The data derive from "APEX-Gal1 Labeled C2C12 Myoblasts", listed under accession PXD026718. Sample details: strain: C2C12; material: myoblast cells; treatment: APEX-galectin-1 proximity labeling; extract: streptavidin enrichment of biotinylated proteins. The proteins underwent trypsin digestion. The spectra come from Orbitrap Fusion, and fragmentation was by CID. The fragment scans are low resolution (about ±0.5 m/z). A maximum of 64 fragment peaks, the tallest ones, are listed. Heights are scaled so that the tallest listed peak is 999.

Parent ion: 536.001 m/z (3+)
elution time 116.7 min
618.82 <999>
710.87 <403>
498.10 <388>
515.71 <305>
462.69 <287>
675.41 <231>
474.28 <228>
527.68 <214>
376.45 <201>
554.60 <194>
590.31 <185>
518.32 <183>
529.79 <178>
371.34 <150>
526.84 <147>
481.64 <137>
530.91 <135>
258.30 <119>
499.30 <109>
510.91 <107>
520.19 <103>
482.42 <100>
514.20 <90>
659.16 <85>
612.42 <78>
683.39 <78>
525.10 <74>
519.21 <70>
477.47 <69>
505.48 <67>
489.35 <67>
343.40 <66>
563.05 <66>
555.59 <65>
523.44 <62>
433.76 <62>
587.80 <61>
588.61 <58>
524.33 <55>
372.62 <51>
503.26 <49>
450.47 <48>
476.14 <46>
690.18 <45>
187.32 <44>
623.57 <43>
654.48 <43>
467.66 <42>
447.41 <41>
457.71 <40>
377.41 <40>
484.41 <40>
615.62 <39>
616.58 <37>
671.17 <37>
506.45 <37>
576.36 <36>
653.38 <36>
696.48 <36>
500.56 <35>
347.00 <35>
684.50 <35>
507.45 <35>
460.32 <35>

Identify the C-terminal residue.
K, lysine.

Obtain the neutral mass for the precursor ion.
The m/z less the proton mass (1.00728), all multiplied by 3, is 1604.981 Da.

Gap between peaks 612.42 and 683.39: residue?
The step is 70.97; alanine (A) has residue mass 71.04 and matches it.

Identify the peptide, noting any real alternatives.
#1 SVAIGALAPLSHLK[+229.1629]	99%

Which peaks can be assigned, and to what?
376.45 (y1 +K[+229.1629]), 462.69 (y6 2+), 498.10 (y7 2+ +A), 554.60 (y8 2+ +L), 590.31 (y9 2+ +A), 618.82 (y10 2+ +G), 675.41 (y11 2+ +I), 710.87 (y12 2+ +A), 474.28 (y12 3+), 187.32 (b2 +SV), 258.30 (b3 +A), 371.34 (b4 +I), 612.42 (b7 +GAL), 683.39 (b8 +A), 377.41 (y1 isotope), 684.50 (b8 isotope)